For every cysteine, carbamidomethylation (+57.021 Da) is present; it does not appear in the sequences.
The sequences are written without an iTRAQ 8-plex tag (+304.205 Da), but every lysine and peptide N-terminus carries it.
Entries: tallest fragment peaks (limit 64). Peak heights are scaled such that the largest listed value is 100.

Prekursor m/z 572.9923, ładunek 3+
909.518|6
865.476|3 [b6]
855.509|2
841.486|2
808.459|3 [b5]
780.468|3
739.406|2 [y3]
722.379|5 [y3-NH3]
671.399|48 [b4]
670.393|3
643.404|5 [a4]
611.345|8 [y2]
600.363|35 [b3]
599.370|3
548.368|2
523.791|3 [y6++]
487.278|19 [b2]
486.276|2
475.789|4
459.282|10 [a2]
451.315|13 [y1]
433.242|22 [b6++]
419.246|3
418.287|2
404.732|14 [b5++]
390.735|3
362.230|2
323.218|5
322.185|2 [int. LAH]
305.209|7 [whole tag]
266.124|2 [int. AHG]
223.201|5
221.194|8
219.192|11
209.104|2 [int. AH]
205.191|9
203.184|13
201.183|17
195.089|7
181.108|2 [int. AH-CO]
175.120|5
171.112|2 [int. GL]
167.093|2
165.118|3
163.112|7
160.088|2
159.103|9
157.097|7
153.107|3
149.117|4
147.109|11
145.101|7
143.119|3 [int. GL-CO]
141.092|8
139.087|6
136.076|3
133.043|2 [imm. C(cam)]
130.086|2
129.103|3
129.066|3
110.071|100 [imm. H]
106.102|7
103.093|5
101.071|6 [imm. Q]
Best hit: Q(-nh3)ALAHGLQCK
Chance of being right: 0.75
Also possible: none found
Observed mass: 1715.955 Da

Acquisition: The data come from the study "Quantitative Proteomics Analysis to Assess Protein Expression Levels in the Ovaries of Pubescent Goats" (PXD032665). The biological material was derived from Capra hircus. Sample details: strain: Anhui white goat; material: ovary; itraq mix: prepubertal and pubertal ovaries. Digestion was done with trypsin. MS instrument: Q Exactive HF.